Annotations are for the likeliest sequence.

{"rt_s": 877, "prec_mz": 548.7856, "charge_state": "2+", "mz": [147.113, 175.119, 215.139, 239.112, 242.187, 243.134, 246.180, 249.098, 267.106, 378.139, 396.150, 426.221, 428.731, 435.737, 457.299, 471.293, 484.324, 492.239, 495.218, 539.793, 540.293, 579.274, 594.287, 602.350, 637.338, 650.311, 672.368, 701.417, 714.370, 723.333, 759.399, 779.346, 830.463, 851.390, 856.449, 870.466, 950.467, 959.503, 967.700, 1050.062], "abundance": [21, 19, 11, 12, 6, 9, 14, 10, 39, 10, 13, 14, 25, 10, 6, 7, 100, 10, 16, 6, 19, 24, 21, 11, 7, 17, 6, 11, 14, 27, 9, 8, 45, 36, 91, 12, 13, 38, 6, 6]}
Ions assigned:
- 147.113: y1
- 246.180: y2
- 602.350: y5
- 701.417: y6
- 830.463: y7
- 959.503: y8
- 267.106: b2
- 396.150: b3
- 495.218: b4
- 594.287: b5
- 723.333: b6
- 851.390: b7
- 950.467: b8
- 249.098: b2-18
- 378.139: b3-18
- 239.112: a2
Match: HEEVVEQVK
ID confidence: high, 99%
PTMs: none
Intensity explained: 43%
Bonds covered: 8 of 8
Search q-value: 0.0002
Precursor neutral mass: 1095.557 Da
Residues whose order the peaks leave open: none

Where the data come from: The material is from Arabidopsis thaliana. The sample: material: cell suspension culture; extract: GSrhino affinity purification, on-bead digest. Digest: trypsin. What were the spectra measured on? Q Exactive.